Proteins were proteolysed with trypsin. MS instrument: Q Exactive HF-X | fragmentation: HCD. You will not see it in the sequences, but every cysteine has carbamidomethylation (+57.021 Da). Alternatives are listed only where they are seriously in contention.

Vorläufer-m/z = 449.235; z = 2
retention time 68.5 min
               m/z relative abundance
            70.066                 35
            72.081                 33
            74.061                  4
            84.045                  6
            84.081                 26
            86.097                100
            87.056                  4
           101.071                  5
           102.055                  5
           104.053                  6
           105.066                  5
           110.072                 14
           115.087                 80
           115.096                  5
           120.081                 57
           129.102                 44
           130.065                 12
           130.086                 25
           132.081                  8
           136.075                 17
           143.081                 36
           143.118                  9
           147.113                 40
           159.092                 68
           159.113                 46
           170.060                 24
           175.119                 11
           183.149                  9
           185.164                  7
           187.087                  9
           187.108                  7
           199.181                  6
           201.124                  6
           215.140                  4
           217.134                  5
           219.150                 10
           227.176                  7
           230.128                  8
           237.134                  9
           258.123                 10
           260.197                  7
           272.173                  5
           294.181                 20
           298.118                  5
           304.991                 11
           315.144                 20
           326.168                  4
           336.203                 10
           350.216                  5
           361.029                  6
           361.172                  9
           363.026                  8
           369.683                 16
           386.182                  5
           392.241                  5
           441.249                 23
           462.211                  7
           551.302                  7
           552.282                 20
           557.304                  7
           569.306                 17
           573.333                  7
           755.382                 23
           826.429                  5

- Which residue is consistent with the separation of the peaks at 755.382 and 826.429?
  The interval measures 71.047 and matches alanine (A), residue mass 71.037.

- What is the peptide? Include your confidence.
  AAWQFFK
Confidence in the match: very high, 99%

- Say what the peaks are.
  84.045: immonium Q-NH3
84.081: immonium K-NH3
101.071: immonium Q
115.087: a2
120.081: immonium F
129.102: y1-H2O
130.086: y1-NH3
143.081: b2
147.113: y1
159.092: immonium W
230.128: internal-AW-CO
258.123: internal-AW
294.181: y2
315.144: internal-WQ
369.683: y5-NH3²⁺
386.182: internal-AWQ
441.249: y3
462.211: internal-WQF
552.282: y4-NH3
569.306: y4
755.382: y5
826.429: y6